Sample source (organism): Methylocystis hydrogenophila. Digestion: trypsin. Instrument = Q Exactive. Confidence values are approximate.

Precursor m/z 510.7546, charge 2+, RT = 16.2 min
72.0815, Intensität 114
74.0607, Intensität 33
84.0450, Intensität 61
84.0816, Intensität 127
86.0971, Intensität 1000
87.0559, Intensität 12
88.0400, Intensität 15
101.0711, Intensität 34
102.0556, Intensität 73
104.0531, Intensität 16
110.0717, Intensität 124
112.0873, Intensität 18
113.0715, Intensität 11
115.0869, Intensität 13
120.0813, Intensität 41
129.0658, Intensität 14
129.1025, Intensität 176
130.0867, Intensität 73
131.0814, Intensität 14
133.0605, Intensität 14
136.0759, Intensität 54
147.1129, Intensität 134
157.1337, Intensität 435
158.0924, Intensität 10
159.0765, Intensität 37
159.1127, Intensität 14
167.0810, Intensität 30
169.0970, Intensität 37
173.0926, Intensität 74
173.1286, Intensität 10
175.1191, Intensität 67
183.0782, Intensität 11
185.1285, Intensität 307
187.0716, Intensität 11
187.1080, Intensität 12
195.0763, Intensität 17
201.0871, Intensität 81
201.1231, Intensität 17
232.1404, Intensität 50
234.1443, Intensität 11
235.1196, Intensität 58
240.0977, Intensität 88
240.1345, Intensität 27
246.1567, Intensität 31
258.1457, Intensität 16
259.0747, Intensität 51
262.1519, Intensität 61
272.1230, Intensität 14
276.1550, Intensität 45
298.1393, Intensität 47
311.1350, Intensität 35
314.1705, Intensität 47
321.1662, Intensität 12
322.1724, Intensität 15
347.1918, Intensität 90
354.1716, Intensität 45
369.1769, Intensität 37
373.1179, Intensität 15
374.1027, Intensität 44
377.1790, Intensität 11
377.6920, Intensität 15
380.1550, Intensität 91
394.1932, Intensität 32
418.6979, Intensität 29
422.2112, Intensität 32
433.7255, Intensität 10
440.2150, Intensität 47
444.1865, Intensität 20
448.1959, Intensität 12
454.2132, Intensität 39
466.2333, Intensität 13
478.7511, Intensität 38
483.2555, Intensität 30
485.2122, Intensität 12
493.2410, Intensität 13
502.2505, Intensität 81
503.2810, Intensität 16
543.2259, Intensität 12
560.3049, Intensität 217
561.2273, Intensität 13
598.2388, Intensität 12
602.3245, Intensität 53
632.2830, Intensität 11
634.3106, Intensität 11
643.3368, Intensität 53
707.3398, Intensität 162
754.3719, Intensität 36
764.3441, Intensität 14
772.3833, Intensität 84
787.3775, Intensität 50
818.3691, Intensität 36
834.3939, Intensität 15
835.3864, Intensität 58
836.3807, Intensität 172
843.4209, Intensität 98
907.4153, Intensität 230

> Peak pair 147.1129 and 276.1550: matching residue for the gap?
Observed 129.0421, residue mass 129.0426, matched to glutamate (E).

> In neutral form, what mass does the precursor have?
1019.495 Da, where the mass equals 2 times (m/z − 1.00728).

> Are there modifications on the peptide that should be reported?
Yes, report oxidation on M4.

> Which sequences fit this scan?
IAEM[Oxidation]GGVAEK [99%]

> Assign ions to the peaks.
72.08 = immonium V, 84.05 = immonium E-H2O, 84.08 = immonium K-NH3, 86.10 = immonium L/I, 102.06 = immonium E, 104.05 = immonium M, 129.10 = y1-H2O, 130.09 = y1-NH3, 147.11 = y1, 157.13 = a2, 173.09 = internal AE-CO, 183.08 = internal AE-H2O, 185.13 = b2, 201.09 = internal AE, 258.15 = y2-H2O, 276.16 = y2, 314.17 = b3, 322.17 = y7-CH4SO^2+, 347.19 = y3, 354.17 = y7^2+, 418.70 = y8^2+, 422.21 = y9-CH4SO^2+, 454.21 = y9^2+, 503.28 = y5, 560.30 = y6, 643.34 = y7-CH4SO, 707.34 = y7, 772.38 = y8-CH4SO, 818.37 = y8-H2O, 836.38 = y8, 843.42 = y9-CH4SO, 907.42 = y9

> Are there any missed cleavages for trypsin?
None.

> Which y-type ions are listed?
y1, y2, y3, y5, y6, y7, y8 and y9.